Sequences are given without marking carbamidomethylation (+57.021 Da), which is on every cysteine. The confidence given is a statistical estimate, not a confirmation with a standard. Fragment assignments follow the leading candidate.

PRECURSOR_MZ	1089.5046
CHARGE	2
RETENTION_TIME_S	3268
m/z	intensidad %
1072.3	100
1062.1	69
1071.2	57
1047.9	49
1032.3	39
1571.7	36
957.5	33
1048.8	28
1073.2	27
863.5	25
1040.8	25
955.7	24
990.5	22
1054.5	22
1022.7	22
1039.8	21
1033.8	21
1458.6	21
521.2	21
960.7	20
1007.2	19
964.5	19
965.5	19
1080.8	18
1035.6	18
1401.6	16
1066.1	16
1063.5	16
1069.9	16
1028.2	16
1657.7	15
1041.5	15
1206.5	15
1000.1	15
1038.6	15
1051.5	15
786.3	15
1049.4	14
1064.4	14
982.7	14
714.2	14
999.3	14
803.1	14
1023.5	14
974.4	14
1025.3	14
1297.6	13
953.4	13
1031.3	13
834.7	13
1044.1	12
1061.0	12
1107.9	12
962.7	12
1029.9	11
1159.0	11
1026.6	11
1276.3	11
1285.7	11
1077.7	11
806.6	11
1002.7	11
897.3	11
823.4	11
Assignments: y4+ at 521.2, y8+ at 964.5, y13+ at 1401.6, y14+ +G at 1458.6, y15+ +L at 1571.7, y15++ at 786.3, y19++ at 957.5, b17+ at 1657.7, b14-H2O+ at 1297.6, y7+ or y17-H2O++ at 863.5
Assignment: YTIGGDLGGGEGHTGWVSCVR [99%]
PTMs: only the fixed ones
Formula: C93H140N28O31S
Theoretical neutral mass: 2176.9960 Da
Mass error: -0.6 ppm
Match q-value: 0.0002
Observed mass: 2176.995 Da

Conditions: Digest: trypsin. Frag. method: CID. Expect fragment mass errors of up to 0.5 m/z.